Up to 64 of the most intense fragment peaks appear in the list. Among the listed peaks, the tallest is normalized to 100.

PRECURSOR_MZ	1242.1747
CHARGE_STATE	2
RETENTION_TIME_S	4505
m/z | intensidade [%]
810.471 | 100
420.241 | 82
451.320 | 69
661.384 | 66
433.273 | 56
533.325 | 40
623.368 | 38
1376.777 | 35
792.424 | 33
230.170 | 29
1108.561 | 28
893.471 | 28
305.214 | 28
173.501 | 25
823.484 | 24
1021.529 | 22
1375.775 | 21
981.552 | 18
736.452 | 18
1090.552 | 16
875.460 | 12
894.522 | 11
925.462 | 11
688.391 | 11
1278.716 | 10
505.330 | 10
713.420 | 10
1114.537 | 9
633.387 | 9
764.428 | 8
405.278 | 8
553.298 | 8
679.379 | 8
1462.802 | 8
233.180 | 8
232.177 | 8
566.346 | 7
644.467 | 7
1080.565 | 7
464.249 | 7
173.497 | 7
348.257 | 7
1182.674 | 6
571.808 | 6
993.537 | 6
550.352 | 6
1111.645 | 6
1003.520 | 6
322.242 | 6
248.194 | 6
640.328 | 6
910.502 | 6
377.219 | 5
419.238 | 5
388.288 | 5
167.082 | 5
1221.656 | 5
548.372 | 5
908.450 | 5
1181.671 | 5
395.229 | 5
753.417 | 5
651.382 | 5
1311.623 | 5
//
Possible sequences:
1) (tmtpro)-DIQMTQSPPSLSASLGDK(tmtpro) (0.90)
Molecular formula: C94[13C]14H181N23[15N]4O36S | Error: +4.6 ppm | Share of listed intensity explained: 62% | Backbone bonds with an ion: 16 of 17 | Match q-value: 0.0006 | Measured neutral mass: 2482.335 Da | Stretches of unproven order: S10-L11
Peak identities: b1 at 420.241 | y1 at 451.320 | b3 at 661.384 | b2 at 533.325 | y3 at 623.368 | b4 at 792.424 | b7 at 1108.561 | b5 at 893.471 | tag ion at 305.214 | y5 at 823.484 | b6 at 1021.529 | y11 at 1375.775 | y7 at 981.552 | y4 at 736.452 | b7-H2O at 1090.552 | b5-H2O at 875.460 | y6 at 894.522 | y11^2 at 688.391 | y10 at 1278.716 | a2 at 505.330 | a3 at 633.387 | a4 at 764.428 | int. PPSLSA at 553.298 | y11-H2O^2 at 679.379 | y12 at 1462.802 | y2 at 566.346 | a7 at 1080.565 | y9 isotope at 1182.674 | a6 at 993.537 | b6-H2O at 1003.520 | y9 at 1181.671 | int. PPSL at 395.229

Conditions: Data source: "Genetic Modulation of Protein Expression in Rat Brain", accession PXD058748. The sample derives from Rattus norvegicus. Sample details: material: whole brain. Protein digestion was performed with trypsin. Fragment spectra were generated by HCD and measured on Orbitrap Fusion.